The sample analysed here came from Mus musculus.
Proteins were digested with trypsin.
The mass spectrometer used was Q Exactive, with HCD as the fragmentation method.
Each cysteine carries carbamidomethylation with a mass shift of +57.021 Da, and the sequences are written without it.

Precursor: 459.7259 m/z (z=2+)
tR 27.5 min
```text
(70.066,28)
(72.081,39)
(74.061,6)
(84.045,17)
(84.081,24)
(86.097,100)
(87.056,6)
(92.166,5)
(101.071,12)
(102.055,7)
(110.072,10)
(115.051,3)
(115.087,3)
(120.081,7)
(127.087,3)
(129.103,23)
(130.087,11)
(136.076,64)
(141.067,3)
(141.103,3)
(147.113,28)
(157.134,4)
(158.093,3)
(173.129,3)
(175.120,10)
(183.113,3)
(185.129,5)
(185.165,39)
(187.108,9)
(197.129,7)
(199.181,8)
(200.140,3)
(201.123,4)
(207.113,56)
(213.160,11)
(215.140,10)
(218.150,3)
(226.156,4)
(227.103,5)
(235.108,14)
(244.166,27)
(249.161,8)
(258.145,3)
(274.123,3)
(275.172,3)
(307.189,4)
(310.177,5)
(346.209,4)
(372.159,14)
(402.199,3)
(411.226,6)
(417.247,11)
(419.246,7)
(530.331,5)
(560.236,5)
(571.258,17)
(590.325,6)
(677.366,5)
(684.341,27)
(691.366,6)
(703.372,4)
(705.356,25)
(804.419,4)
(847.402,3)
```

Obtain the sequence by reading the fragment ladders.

With m/z 459.7259 and charge 2+, the precursor has a neutral mass of 917.437 Da.

y ions, from the C-terminus, starting at water plus a proton (19.018):
y1 147.113: +128.095 = K
y2 310.177: +163.064 = Y
y3 411.226: +101.049 = T
y4 571.258: +160.032 = C(+57.02)
y5 684.341: +113.083 = L/I
y6 847.402: +163.061 = Y
Spacing between the final y ion and MH+: 71.04 = A

Match: AYICTYK, calculated mass 917.432 Da. The ladders do not distinguish L from I.

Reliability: 99%
Identified fragments:
- 74.061: imm. T
- 84.081: imm. K-NH3
- 86.097: imm. L/I
- 129.103: y1-H2O
- 130.087: y1-NH3
- 136.076: imm. Y
- 147.113: y1
- 207.113: a2
- 235.108: b2
- 274.123: internal IC
- 310.177: y2
- 411.226: y3
- 571.258: y4
- 684.341: y5
- 847.402: y6